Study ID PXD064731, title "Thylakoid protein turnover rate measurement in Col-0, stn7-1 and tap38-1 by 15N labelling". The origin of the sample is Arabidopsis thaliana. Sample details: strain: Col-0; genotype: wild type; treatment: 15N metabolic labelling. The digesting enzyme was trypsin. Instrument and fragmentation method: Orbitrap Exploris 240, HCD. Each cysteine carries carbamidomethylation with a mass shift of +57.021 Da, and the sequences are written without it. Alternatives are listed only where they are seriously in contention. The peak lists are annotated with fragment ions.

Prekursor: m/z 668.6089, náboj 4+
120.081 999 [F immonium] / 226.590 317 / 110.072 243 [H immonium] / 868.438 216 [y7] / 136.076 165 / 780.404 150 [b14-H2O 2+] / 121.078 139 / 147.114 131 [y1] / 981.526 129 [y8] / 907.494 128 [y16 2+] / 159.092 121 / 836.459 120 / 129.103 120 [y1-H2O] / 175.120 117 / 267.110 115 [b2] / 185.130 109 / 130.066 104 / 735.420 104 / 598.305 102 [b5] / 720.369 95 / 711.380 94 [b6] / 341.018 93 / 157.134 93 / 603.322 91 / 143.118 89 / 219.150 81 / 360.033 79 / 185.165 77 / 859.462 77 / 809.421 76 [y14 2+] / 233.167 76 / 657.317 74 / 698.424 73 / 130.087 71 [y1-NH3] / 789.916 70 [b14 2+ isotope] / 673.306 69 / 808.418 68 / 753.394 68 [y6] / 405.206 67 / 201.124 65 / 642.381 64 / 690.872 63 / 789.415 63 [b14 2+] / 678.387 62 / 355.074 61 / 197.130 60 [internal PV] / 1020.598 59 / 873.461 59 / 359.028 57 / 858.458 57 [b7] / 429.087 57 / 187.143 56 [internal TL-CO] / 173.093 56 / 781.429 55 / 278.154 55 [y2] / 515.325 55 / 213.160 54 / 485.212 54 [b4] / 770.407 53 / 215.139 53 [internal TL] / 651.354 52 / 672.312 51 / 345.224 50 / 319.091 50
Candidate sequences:
#1 HEAFLLFPVHLDGTLLDNFTLMK (secure)
Precursor mass error: +6.9 ppm
Bonds covered: 12 of 22
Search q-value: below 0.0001
Order not fixed by the main ion series: H1-E2, A3-F4, P8-V9, H10-T14, N18-L21